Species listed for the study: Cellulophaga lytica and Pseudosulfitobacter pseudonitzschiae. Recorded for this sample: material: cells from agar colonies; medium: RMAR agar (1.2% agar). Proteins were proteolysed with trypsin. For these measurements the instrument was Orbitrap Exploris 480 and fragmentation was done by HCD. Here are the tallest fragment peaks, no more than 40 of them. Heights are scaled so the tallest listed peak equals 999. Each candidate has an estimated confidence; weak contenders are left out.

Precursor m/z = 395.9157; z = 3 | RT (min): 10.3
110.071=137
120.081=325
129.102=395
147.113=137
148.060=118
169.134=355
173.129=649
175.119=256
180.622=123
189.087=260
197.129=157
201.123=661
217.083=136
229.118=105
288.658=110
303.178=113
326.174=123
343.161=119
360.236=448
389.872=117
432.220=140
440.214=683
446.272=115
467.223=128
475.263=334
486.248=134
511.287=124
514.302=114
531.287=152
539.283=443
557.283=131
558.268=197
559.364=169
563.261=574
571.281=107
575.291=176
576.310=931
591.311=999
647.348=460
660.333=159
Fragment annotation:
147.113 → y1 +K
446.272 → y4 +GNK
559.364 → y5 +L
514.302 → b5
129.102 → y1-H2O
Leading candidate: TKVNAILGNKK
Chance of being right: 0.90
Competing matches: n/a
Calculated mass: 1184.7241 Da
Matched intensity: 8%
Backbone bonds with an ion: 4 of 10
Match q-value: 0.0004
Organism: Cellulophaga lytica
Measured neutral mass: 1184.725 Da
Order not fixed by the main ion series: T1-A5, G8-K10